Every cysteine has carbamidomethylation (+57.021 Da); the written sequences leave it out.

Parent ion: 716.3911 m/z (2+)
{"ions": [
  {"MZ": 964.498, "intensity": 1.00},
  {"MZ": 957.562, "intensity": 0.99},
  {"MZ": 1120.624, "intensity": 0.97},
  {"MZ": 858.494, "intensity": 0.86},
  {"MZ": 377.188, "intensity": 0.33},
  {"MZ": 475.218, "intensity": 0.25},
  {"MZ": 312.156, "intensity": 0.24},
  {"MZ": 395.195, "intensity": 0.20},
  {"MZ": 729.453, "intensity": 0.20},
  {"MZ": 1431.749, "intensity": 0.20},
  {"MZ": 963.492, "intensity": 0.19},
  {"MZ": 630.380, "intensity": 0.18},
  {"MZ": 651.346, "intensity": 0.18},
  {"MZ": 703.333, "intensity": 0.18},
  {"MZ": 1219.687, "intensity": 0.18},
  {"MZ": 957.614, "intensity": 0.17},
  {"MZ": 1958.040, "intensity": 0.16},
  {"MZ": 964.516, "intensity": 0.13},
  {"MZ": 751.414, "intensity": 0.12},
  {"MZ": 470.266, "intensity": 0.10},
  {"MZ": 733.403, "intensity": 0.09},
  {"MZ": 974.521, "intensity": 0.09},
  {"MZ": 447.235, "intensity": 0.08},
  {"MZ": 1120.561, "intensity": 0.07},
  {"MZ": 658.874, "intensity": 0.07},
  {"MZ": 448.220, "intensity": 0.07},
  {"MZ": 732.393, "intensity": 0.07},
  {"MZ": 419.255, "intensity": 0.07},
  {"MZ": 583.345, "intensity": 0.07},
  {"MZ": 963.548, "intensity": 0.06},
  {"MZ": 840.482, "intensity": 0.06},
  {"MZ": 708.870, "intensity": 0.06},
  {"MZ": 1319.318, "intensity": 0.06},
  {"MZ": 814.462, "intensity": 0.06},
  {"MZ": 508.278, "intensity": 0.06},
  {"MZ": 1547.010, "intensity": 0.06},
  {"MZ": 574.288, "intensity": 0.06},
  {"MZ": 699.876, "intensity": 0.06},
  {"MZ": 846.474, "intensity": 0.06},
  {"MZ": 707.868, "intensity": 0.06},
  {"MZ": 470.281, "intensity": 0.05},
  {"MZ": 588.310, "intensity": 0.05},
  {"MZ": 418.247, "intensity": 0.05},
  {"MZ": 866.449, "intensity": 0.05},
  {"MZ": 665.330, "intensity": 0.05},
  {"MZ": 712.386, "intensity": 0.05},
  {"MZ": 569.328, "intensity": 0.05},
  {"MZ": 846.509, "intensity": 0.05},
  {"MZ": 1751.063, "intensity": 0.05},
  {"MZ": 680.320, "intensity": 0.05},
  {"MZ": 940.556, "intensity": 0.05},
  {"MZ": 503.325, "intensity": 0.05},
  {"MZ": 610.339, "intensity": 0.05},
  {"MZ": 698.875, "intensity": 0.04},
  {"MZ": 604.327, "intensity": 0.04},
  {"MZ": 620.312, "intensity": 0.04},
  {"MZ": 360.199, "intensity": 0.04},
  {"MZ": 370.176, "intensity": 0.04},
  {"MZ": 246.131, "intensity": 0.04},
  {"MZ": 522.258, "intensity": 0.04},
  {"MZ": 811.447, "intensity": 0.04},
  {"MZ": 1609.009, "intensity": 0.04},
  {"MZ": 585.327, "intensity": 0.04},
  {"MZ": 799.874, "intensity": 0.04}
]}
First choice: DPVYVEVQLLEK
Conf.: confident, 99%
Modifications: none; Share of listed intensity explained: 48%; Bond coverage: 7 of 11; Source protein: Zona pellucida sperm-binding protein 4 (LOC116062580, A0A8D0AUX1); Protein positions: 340-351; Neutral mass: 1430.768 Da; Order not shown by the fragments: Q8-K12
Fragment assignments: 630.380 y5, 729.453 y6, 858.494 y7, 957.562 y8, 1120.624 y9, 1219.687 y10, 610.339 y10++, 658.874 y11++, 312.156 b3, 475.218 b4, 574.288 b5, 703.333 b6, 840.482 y7-H2O, 470.281 y8-H2O++, 707.868 prec-NH3++

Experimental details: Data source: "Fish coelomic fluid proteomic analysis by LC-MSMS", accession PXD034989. Digestion protease: trypsin. The spectra were recorded on timsTOF Pro.